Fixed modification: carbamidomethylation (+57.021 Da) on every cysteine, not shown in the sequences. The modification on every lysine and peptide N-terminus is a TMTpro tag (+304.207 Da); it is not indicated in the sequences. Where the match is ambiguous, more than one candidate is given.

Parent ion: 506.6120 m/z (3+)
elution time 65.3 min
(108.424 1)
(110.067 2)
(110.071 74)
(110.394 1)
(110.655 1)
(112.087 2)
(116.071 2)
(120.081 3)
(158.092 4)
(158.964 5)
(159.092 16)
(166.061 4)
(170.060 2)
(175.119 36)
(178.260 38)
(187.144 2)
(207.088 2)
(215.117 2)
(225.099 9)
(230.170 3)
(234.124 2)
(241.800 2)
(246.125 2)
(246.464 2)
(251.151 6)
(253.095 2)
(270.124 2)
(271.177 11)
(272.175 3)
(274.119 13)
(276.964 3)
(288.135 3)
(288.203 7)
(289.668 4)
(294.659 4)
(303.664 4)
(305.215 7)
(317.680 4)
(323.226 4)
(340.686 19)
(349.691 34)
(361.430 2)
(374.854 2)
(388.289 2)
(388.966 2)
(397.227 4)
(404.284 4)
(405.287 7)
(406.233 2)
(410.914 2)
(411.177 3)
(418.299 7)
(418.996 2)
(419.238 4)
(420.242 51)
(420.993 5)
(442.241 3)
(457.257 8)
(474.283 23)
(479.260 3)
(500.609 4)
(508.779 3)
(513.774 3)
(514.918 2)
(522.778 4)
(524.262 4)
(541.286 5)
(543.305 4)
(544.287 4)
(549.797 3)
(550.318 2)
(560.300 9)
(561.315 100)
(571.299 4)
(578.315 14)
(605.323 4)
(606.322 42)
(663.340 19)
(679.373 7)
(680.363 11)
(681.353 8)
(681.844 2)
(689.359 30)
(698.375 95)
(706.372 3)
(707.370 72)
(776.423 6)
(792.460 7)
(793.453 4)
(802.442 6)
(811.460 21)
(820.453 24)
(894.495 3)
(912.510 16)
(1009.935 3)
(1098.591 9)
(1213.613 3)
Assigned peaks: 175.119 y(1)+ | 288.203 y(2)+ | 474.283 y(3)+ | 561.315 y(4)+ | 698.375 y(5)+ | 349.691 y(5)++ | 811.460 y(6)+ | 406.233 y(6)++ | 912.510 y(7)+ | 1098.591 y(8)+ | 549.797 y(8)++ | 420.242 b(1)+ | 606.322 b(2)+ | 707.370 b(3)+ | 820.453 b(4)+ | 479.260 b(5)++ | 522.778 b(6)++ | 158.092 y(1)-NH3+ | 271.177 y(2)-NH3+ | 457.257 y(3)-NH3+ | 543.305 y(4)-H2O+ | 544.287 y(4)-NH3+ | 680.363 y(5)-H2O+ | 681.353 y(5)-NH3+ | 340.686 y(5)-H2O++ | 793.453 y(6)-H2O+ | 397.227 y(6)-H2O++ | 894.495 y(7)-H2O+ | 541.286 y(8)-NH3++ | 689.359 b(3)-H2O+ | 802.442 b(4)-H2O+ | 513.774 b(6)-H2O++ | 679.373 a(3)+ | 792.460 a(4)+ | 500.609 prec-H2O+++ | 207.088 int. HS-H2O | 225.099 int. HS | 246.125 int. SW-CO | 251.151 int. IH | 270.124 int. WT-H2O | 274.119 int. SW | 288.135 int. WT | 411.177 int. HSW | 524.262 int. IHSW | 110.071 imm H | 112.087 imm R-NH3 | 159.092 imm W | 305.215 cleaved tag
Suggested sequence: DWTIHSWIR
Match confidence: 0.99
Modified residues: only the fixed ones | Calculated mass: 1516.8111 Da | Precursor error: +2.0 ppm | Bond coverage: 8 of 8 | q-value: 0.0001 | Order not shown by the fragments: none

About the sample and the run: The sample was sourced from Mus musculus. Cleaved with trypsin. The spectra come from Orbitrap Fusion Lumos, and fragmentation was by HCD.